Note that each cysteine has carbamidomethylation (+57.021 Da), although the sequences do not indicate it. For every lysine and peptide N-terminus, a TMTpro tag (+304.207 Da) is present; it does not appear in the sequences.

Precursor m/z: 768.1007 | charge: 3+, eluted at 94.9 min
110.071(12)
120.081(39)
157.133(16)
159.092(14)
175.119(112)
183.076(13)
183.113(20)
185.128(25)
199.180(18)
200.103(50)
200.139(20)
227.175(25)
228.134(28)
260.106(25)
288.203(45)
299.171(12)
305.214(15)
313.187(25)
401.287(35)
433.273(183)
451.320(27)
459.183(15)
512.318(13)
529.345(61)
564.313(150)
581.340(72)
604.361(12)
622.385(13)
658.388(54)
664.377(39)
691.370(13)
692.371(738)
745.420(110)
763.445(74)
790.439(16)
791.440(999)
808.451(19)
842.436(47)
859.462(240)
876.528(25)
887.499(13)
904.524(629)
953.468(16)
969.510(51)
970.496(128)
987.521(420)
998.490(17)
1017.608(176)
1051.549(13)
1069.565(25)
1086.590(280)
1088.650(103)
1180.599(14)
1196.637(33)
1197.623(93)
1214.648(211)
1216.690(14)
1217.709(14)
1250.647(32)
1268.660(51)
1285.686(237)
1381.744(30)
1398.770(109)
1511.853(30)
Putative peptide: QMQVLLAQVQNSEQLLR
Probability: 99%
Formula: C93[13C]7H173N27[15N]2O30S
Monoisotopic mass: 2301.2799 Da
Matched intensity: 94%
Protein match: Rab GTPase-binding effector protein 2 (Rabep2, Q62835)
Organism: Rattus norvegicus
Fragment annotation:
* 175.12 = y1 +R
* 288.20 = y2 +L
* 401.29 = y3 +L
* 529.35 = y4 +Q
* 658.39 = y5 +E
* 745.42 = y6 +S
* 859.46 = y7 +N
* 987.52 = y8 +Q
* 1086.59 = y9 +V
* 1214.65 = y10 +Q
* 1285.69 = y11 +A
* 1398.77 = y12 +L
* 1511.85 = y13 +L
* 433.27 = b1 +Q
* 564.31 = b2 +M
* 692.37 = b3 +Q
* 791.44 = b4 +V
* 904.52 = b5 +L
* 1017.61 = b6 +L
* 1088.65 = b7 +A
* 512.32 = y4-17
* 842.44 = y7-17
* 969.51 = y8-18
* 970.50 = y8-17
* 1069.57 = y9-17
* 1196.64 = y10-18
* 1197.62 = y10-17
* 1268.66 = y11-17
* 1381.74 = y12-17
* 691.37 = y12-17^2
* 887.50 = b5-17
* 664.38 = a3
* 763.45 = a4
* 876.53 = a5
* 157.13 = internal-LA-28
* 185.13 = internal-LA
* 199.18 = internal-LL-28
* 200.10 = internal-AQ
* 200.14 = internal-QV-28
* 227.18 = internal-LL
* 228.13 = internal-QV
* 260.11 = internal-MQ
* 299.17 = internal-AQV
* 313.19 = internal-LAQ
* 459.18 = internal-QNSE
* 305.21 = cleaved tag

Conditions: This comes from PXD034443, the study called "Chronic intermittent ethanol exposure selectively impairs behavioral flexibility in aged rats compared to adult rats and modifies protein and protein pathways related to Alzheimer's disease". This one is from Rattus norvegicus. Sample details: material: hippocampus; time: aged (70 weeks old at start); tmt mix: ethanol gavage and water gavage rats; fraction: 12. The peptides result from digestion with trypsin. MS instrument: Q Exactive HF.